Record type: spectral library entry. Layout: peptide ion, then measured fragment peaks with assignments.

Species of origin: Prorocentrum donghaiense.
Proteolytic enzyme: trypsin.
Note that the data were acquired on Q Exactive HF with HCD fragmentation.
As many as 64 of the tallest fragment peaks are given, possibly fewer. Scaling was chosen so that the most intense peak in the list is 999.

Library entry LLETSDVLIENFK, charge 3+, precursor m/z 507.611
- m/z 650.350 intensiteit 999 y5
- m/z 199.180 intensiteit 903 a2
- m/z 537.265 intensiteit 721 y4
- m/z 227.175 intensiteit 584 b2
- m/z 120.081 intensiteit 451 F immonium
- m/z 147.113 intensiteit 369 y1
- m/z 294.181 intensiteit 361 y2
- m/z 408.223 intensiteit 347 y3
- m/z 129.102 intensiteit 338 y1-H2O
- m/z 763.433 intensiteit 328 y6
- m/z 201.123 intensiteit 324
- m/z 415.144 intensiteit 272
- m/z 243.134 intensiteit 247 internal-LE
- m/z 519.255 intensiteit 205 y4-H2O
- m/z 357.176 intensiteit 196 internal-IEN
- m/z 659.327 intensiteit 190 b6
- m/z 215.138 intensiteit 187 internal-LE-CO
- m/z 244.092 intensiteit 185 internal-EN
- m/z 213.087 intensiteit 174 internal-ET-H2O
- m/z 433.155 intensiteit 171 internal-ETSD
- m/z 229.119 intensiteit 149
- m/z 185.092 intensiteit 139
- m/z 641.317 intensiteit 137 b6-H2O
- m/z 304.374 intensiteit 124
- m/z 397.136 intensiteit 85
- m/z 136.075 intensiteit 84
- m/z 130.086 intensiteit 82 y1-NH3
- m/z 234.123 intensiteit 82 internal-NF-CO
- m/z 758.394 intensiteit 81 b7
- m/z 356.219 intensiteit 77 b3
- m/z 302.133 intensiteit 77 internal-SDV
- m/z 328.183 intensiteit 75
- m/z 304.113 intensiteit 73 internal-TSD
- m/z 457.265 intensiteit 73 b4
- m/z 102.055 intensiteit 72 E immonium
- m/z 219.286 intensiteit 67
- m/z 185.164 intensiteit 66 internal-VL-CO
- m/z 504.246 intensiteit 65 internal-IENF
- m/z 514.215 intensiteit 63
- m/z 391.199 intensiteit 62 y3-NH3
- m/z 175.119 intensiteit 61
- m/z 502.228 intensiteit 61
- m/z 415.213 intensiteit 57
- m/z 159.092 intensiteit 57
- m/z 213.160 intensiteit 55 internal-VL
- m/z 231.099 intensiteit 55 internal-ET
- m/z 645.311 intensiteit 51
- m/z 627.292 intensiteit 50
- m/z 740.375 intensiteit 48 b7-H2O
- m/z 403.178 intensiteit 48
- m/z 300.119 intensiteit 45
- m/z 179.819 intensiteit 45
- m/z 171.112 intensiteit 44
- m/z 262.119 intensiteit 44 internal-NF
- m/z 686.417 intensiteit 44
- m/z 226.082 intensiteit 43 internal-EN-H2O
- m/z 187.107 intensiteit 42
- m/z 157.134 intensiteit 40
- m/z 141.818 intensiteit 39
- m/z 273.622 intensiteit 38
- m/z 546.240 intensiteit 37
- m/z 203.102 intensiteit 37 internal-ET-CO
- m/z 140.071 intensiteit 36
- m/z 438.917 intensiteit 34
P(correct): 99%

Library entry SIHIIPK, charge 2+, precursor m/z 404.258
- m/z 173.128 intensiteit 999 a2
- m/z 136.075 intensiteit 990
- m/z 110.071 intensiteit 835 H immonium
- m/z 244.165 intensiteit 724 y2
- m/z 338.181 intensiteit 625 b3
- m/z 129.102 intensiteit 618 y1-H2O
- m/z 147.113 intensiteit 563 y1
- m/z 364.234 intensiteit 450 internal-IHI
- m/z 451.264 intensiteit 380 b4
- m/z 346.224 intensiteit 357
- m/z 251.150 intensiteit 333 internal-IH
- m/z 530.306 intensiteit 307
- m/z 175.119 intensiteit 247
- m/z 249.160 intensiteit 242
- m/z 130.086 intensiteit 229 y1-NH3
- m/z 223.155 intensiteit 215 internal-IH-CO
- m/z 226.154 intensiteit 206 y2-H2O
- m/z 120.081 intensiteit 205
- m/z 357.248 intensiteit 139 y3
- m/z 320.170 intensiteit 134 b3-H2O
- m/z 185.164 intensiteit 132
- m/z 643.388 intensiteit 79 b6-H2O
- m/z 513.280 intensiteit 76
- m/z 304.389 intensiteit 70
- m/z 199.180 intensiteit 69
- m/z 564.348 intensiteit 60 b5
- m/z 594.310 intensiteit 59
- m/z 607.394 intensiteit 57 y5
- m/z 158.092 intensiteit 56
- m/z 104.053 intensiteit 48
- m/z 130.065 intensiteit 46
- m/z 470.336 intensiteit 44 y4
- m/z 138.066 intensiteit 44
- m/z 219.150 intensiteit 42
- m/z 594.536 intensiteit 41
- m/z 608.312 intensiteit 40
- m/z 201.122 intensiteit 40 b2
- m/z 512.291 intensiteit 36
- m/z 112.087 intensiteit 36
- m/z 580.321 intensiteit 36
- m/z 213.829 intensiteit 35
- m/z 217.136 intensiteit 35
- m/z 408.573 intensiteit 35
- m/z 240.132 intensiteit 32
- m/z 160.539 intensiteit 32
P(correct): 98%

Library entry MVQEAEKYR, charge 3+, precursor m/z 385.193
- m/z 104.053 intensiteit 999 M immonium
- m/z 120.081 intensiteit 987
- m/z 203.121 intensiteit 784 a2
- m/z 110.071 intensiteit 695
- m/z 129.102 intensiteit 505
- m/z 175.119 intensiteit 473 y1
- m/z 158.100 intensiteit 415
- m/z 795.396 intensiteit 366 y6
- m/z 338.180 intensiteit 338 y2
- m/z 219.148 intensiteit 333
- m/z 171.149 intensiteit 310
- m/z 117.102 intensiteit 238
- m/z 666.351 intensiteit 237 y5
- m/z 228.134 intensiteit 228
- m/z 102.055 intensiteit 207 E immonium
- m/z 569.306 intensiteit 135
- m/z 223.156 intensiteit 128
- m/z 521.254 intensiteit 124
- m/z 466.274 intensiteit 122 y3
- m/z 147.113 intensiteit 105
- m/z 518.294 intensiteit 97
- m/z 212.103 intensiteit 96
- m/z 199.144 intensiteit 95
- m/z 631.372 intensiteit 93
- m/z 595.325 intensiteit 92 y4
- m/z 305.181 intensiteit 90
- m/z 288.202 intensiteit 89
- m/z 453.728 intensiteit 74 y7-NH3++
- m/z 258.109 intensiteit 73
- m/z 211.108 intensiteit 72
- m/z 231.116 intensiteit 68 b2
- m/z 130.086 intensiteit 64
- m/z 173.092 intensiteit 63
- m/z 201.086 intensiteit 59
- m/z 163.933 intensiteit 58
- m/z 805.385 intensiteit 57
- m/z 213.086 intensiteit 54
P(correct): 99%

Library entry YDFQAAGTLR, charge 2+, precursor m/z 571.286
- m/z 272.171 intensiteit 999
- m/z 120.081 intensiteit 461 F immonium
- m/z 136.075 intensiteit 438 Y immonium
- m/z 185.164 intensiteit 360
- m/z 588.344 intensiteit 248 y6
- m/z 175.119 intensiteit 238 y1
- m/z 213.159 intensiteit 147
- m/z 929.468 intensiteit 141
- m/z 279.096 intensiteit 136 b2
- m/z 251.102 intensiteit 104 a2
- m/z 517.313 intensiteit 100 y5
- m/z 716.405 intensiteit 87 y7
- m/z 863.465 intensiteit 82 y8
- m/z 699.380 intensiteit 72 y7-NH3
- m/z 129.102 intensiteit 72
- m/z 165.102 intensiteit 66
- m/z 446.271 intensiteit 63 y4
- m/z 110.071 intensiteit 60
- m/z 101.071 intensiteit 57 Q immonium
- m/z 147.112 intensiteit 55
- m/z 276.134 intensiteit 34 internal-FQ
- m/z 814.437 intensiteit 34
- m/z 199.181 intensiteit 32
- m/z 201.123 intensiteit 31
- m/z 978.497 intensiteit 31 y9
- m/z 373.169 intensiteit 30
- m/z 173.129 intensiteit 30
- m/z 235.107 intensiteit 28
- m/z 130.086 intensiteit 28
- m/z 233.092 intensiteit 27
- m/z 255.145 intensiteit 27
- m/z 158.092 intensiteit 27 y1-NH3
- m/z 557.307 intensiteit 26
- m/z 272.197 intensiteit 22
- m/z 215.138 intensiteit 22 internal-TL
- m/z 1028.529 intensiteit 21
- m/z 112.087 intensiteit 20 R-NH3 immonium
- m/z 221.185 intensiteit 20
- m/z 207.113 intensiteit 20
- m/z 632.298 intensiteit 20
- m/z 183.149 intensiteit 20
- m/z 254.161 intensiteit 20
- m/z 211.106 intensiteit 20
- m/z 143.117 intensiteit 19
- m/z 688.344 intensiteit 19
- m/z 271.174 intensiteit 19 y2-NH3
- m/z 328.185 intensiteit 19
- m/z 155.080 intensiteit 17
- m/z 258.143 intensiteit 17
- m/z 777.380 intensiteit 17
- m/z 942.356 intensiteit 17
- m/z 915.472 intensiteit 17
- m/z 119.049 intensiteit 16
- m/z 352.004 intensiteit 16
- m/z 1171.036 intensiteit 16
- m/z 244.165 intensiteit 16
- m/z 1096.915 intensiteit 15
- m/z 127.086 intensiteit 15
- m/z 641.329 intensiteit 15
- m/z 227.175 intensiteit 15
- m/z 472.243 intensiteit 15
- m/z 169.133 intensiteit 15
- m/z 187.871 intensiteit 15
- m/z 502.328 intensiteit 15
P(correct): 99%

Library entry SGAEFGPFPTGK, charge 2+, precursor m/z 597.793
- m/z 288.202 intensiteit 999
- m/z 402.234 intensiteit 997 y4
- m/z 120.081 intensiteit 935 F immonium
- m/z 129.102 intensiteit 876 y1-H2O
- m/z 169.133 intensiteit 799
- m/z 147.112 intensiteit 750 y1
- m/z 937.570 intensiteit 690
- m/z 216.097 intensiteit 626 b3
- m/z 145.061 intensiteit 610 b2
- m/z 110.072 intensiteit 524
- m/z 129.066 intensiteit 522
- m/z 130.086 intensiteit 484 y1-NH3
- m/z 239.113 intensiteit 479
- m/z 217.135 intensiteit 467
- m/z 146.092 intensiteit 465
- m/z 175.119 intensiteit 464
- m/z 703.378 intensiteit 443 y7
- m/z 136.075 intensiteit 421
- m/z 101.071 intensiteit 379
- m/z 240.096 intensiteit 324
- m/z 204.134 intensiteit 304 y2
- m/z 850.446 intensiteit 296 y8
- m/z 201.087 intensiteit 291
- m/z 257.124 intensiteit 275
- m/z 219.149 intensiteit 274
- m/z 840.522 intensiteit 271
- m/z 159.076 intensiteit 269
- m/z 646.354 intensiteit 264 y6
- m/z 187.144 intensiteit 264
- m/z 171.076 intensiteit 262
- m/z 278.152 intensiteit 261
- m/z 128.082 intensiteit 253
- m/z 211.118 intensiteit 238
- m/z 185.164 intensiteit 237
- m/z 719.365 intensiteit 236
- m/z 550.327 intensiteit 223
- m/z 947.480 intensiteit 218
- m/z 104.053 intensiteit 215
- m/z 716.372 intensiteit 204
- m/z 215.139 intensiteit 203
- m/z 487.266 intensiteit 200
- m/z 244.092 intensiteit 178
- m/z 199.180 intensiteit 175
- m/z 183.149 intensiteit 161
- m/z 102.055 intensiteit 159 E immonium
- m/z 201.123 intensiteit 155
- m/z 345.140 intensiteit 147 b4
- m/z 663.407 intensiteit 141
- m/z 159.092 intensiteit 137
- m/z 117.066 intensiteit 137 a2
- m/z 630.380 intensiteit 127
- m/z 143.118 intensiteit 127
- m/z 171.112 intensiteit 121
- m/z 517.296 intensiteit 121
- m/z 832.447 intensiteit 120
- m/z 228.098 intensiteit 119
- m/z 173.092 intensiteit 119
- m/z 212.103 intensiteit 118
- m/z 240.135 intensiteit 112
- m/z 308.195 intensiteit 112
- m/z 116.071 intensiteit 111
- m/z 384.222 intensiteit 108 y4-H2O
- m/z 200.103 intensiteit 107
- m/z 155.081 intensiteit 105
P(correct): 99%